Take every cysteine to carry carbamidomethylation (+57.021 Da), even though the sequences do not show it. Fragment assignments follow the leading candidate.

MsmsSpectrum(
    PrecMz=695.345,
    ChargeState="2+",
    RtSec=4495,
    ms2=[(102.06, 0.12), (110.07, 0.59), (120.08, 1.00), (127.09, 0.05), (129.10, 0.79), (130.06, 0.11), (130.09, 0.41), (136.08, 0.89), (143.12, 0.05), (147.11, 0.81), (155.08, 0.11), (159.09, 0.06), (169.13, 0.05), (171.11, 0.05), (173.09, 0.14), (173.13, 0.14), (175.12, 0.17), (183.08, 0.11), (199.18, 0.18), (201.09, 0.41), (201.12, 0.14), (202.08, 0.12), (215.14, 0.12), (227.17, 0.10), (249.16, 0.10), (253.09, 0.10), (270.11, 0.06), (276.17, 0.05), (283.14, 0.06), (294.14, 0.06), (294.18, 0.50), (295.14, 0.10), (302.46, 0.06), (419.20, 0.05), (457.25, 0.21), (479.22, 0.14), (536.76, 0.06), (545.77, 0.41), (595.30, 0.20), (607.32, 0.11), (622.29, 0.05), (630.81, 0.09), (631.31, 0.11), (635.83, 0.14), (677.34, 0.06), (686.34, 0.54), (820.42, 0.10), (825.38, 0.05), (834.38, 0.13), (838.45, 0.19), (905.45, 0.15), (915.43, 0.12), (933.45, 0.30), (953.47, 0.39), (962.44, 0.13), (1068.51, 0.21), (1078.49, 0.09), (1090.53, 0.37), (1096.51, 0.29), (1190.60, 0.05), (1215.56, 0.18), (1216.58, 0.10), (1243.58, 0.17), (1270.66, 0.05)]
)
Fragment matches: 147.11 -> y1, 294.18 -> y2, 457.25 -> y3, 953.47 -> y7, 1090.53 -> y8, 545.77 -> y8(2+), 595.30 -> y9(2+), 630.81 -> y10(2+), 201.09 -> b2, 834.38 -> b7, 933.45 -> b8, 1096.51 -> b9, 1243.58 -> b10, 622.29 -> b10(2+), 129.10 -> y1-H2O, 130.09 -> y1-NH3, 276.17 -> y2-H2O, 536.76 -> y8-H2O(2+), 183.08 -> b2-H2O, 419.20 -> b4-H2O, 915.43 -> b8-H2O, 1078.49 -> b9-H2O, 102.06 -> a1, 173.09 -> a2, 905.45 -> a8, 1068.51 -> a9, 686.34 -> precursor-H2O(2+), 143.12 -> internal AV-CO, 171.11 -> internal AV, 110.07 -> immonium H, 120.08 -> immonium F, 136.08 -> immonium Y, 631.31 -> y10(2+)+i
Suggested sequence: EAVHDFLVYFK with a sodium ion in place of a proton (+21.982 Da); the site is not settled (prob. 90%)
Neutral mass: 1388.675 Da

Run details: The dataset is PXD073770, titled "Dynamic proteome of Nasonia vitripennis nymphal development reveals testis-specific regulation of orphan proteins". The sample originates from Nasonia vitripennis. enzyme=trypsin. Measurements were performed with Q Exactive HF as the instrument.